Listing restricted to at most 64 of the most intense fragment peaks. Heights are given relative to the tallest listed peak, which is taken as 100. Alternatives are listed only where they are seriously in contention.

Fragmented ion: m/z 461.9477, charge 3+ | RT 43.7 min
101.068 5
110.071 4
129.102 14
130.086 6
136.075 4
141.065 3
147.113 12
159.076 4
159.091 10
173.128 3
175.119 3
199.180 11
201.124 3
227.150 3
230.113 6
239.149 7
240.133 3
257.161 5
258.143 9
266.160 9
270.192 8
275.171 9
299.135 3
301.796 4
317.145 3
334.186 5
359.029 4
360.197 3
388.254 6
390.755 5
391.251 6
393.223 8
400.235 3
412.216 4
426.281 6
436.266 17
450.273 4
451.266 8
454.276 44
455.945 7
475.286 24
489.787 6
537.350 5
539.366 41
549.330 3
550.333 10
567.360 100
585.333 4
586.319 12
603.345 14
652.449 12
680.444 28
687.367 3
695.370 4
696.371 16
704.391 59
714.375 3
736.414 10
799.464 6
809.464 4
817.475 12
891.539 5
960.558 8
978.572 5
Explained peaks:
129.102 y1-18
130.086 y1-17
147.113 y1
173.128 int. SL-28
175.119 b3-18^2
201.124 int. SL
230.113 int. TQ
257.161 y2-18
258.143 y2-17
270.192 b2
275.171 y2
299.135 int. TQS-18
317.145 int. TQS
388.254 y3
391.251 b7^2
400.235 y7-18^2
426.281 a4
436.266 b4-18
454.276 b4
455.945 prec-18^3
475.286 y4
489.787 b9-18^2
539.366 a5
550.333 b5-17
567.360 b5
585.333 y5-18
586.319 y5-17
603.345 y5
652.449 a6
680.444 b6
687.367 y6-17
704.391 y6
799.464 y7-18
817.475 y7
891.539 b8-18
978.572 b9-18
First choice: RLPSLLTQSLQK (confident)
Chemical formula: C61H110N18O18; Monoisotopic mass: 1382.8245 Da; Matched intensity: 76%; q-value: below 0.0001; Protein: EDC4-like protein pdc1 beta-propeller domain-containing protein (SMACR_04128, A0A8S8ZG54); Protein positions: 1319-1330; Organism: Sordaria macrospora; Residues whose order the peaks leave open: R1-L2, P3-S4

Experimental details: In terms of species, the sample is from Sordaria macrospora. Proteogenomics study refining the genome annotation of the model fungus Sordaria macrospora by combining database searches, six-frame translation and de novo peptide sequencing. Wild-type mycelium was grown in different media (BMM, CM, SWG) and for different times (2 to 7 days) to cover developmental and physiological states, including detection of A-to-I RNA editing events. Sample details: strain: R19027 (wild type); genotype: wild type; genome: PRJNA391581; material: mycelium; time: 7 days; medium: BMM liquid medium; method: trypsin digestion, pH 8. The enzyme used for digestion was trypsin.